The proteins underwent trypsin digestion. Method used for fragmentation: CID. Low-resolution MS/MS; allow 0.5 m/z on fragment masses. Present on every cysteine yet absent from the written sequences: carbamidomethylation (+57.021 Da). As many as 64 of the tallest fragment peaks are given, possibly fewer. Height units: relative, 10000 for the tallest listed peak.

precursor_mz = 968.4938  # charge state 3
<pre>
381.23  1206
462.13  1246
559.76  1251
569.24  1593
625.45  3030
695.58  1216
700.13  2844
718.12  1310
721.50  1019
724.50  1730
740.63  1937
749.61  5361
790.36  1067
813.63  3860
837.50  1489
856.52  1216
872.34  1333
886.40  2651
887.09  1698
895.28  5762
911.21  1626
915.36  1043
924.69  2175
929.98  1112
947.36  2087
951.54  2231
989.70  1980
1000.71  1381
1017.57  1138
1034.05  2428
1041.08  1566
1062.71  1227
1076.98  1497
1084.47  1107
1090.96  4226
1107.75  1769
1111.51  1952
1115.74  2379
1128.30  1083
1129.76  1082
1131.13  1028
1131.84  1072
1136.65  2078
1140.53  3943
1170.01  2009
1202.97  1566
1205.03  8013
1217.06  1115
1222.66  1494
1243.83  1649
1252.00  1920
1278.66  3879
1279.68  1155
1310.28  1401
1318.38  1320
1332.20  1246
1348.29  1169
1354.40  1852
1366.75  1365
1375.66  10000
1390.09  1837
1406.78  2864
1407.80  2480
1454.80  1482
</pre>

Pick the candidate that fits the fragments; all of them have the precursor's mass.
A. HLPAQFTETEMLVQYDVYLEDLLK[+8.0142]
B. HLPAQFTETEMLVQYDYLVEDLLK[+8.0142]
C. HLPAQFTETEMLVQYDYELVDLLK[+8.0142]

Option B, HLPAQFTETEMLVQYDYLVEDLLK[+8.0142]. Matches among the b and y ions: 15 for A, 19 for B and 15 for C.

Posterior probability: 99%
Interpreted peaks: 381.23 y_3 | 625.45 y_5 | 724.50 y_6 | 837.50 y_7 | 1000.71 y_8 | 1115.74 y_9 | 1406.78 y_11 | 924.69 b_8 | 700.13 b_12++ | 749.61 b_13++ | 813.63 b_14++ | 895.28 b_15++ | 1034.05 b_17++ | 1090.96 b_18++ | 1140.53 b_19++ | 1205.03 b_20++ | 1375.66 b_23++ | 1136.65 b_10-H2O | 740.63 b_13-H2O++ | 1131.13 b_19-H2O++ | 1278.66 y_10 or y_21++ | 1407.80 y_11 isotope